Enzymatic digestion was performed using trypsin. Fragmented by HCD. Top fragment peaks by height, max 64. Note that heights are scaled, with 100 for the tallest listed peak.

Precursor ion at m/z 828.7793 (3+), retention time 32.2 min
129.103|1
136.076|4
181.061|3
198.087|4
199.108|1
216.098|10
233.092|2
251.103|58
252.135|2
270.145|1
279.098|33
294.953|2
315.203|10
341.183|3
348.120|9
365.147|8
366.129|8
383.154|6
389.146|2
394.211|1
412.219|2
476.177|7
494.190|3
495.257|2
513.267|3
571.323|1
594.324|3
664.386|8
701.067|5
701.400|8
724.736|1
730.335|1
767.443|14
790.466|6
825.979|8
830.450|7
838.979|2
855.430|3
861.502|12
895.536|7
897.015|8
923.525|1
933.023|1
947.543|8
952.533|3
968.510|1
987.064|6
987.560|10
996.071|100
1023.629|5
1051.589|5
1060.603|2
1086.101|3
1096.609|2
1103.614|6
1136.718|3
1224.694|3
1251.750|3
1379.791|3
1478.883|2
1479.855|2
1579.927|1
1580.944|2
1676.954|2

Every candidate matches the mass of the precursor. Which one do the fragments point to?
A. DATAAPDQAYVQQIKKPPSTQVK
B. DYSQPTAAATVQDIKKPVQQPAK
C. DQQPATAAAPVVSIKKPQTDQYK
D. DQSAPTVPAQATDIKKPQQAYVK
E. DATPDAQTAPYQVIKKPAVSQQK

The answer is B. b and y ions that find a matching peak: 0 for A, 20 for B, 1 for C, 0 for D and 0 for E.

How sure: 0.99
Fragment ions:
315.203 → y3
571.323 → y5
767.443 → y7
895.536 → y8
1023.629 → y9
1136.718 → y10
1251.750 → y11
1379.791 → y12
1478.883 → y13
1579.927 → y14
790.466 → y14²⁺
825.979 → y15²⁺
861.502 → y16²⁺
897.015 → y17²⁺
947.543 → y18²⁺
996.071 → y19²⁺
1103.614 → y21²⁺
279.098 → b2
366.129 → b3
494.190 → b4
129.103 → y1-H2O
987.064 → y19-H2O²⁺
987.560 → y19-NH3²⁺
1051.589 → y20-NH3²⁺
348.120 → b3-H2O
476.177 → b4-H2O
251.103 → a2
198.087 → SQ-H2O internal
199.108 → PT internal
216.098 → SQ internal
252.135 → PTA-H2O internal
270.145 → PTA internal
341.183 → PTAA internal
412.219 → PTAAA internal
513.267 → PTAAAT internal
136.076 → imm. Y
1580.944 → y14 iso1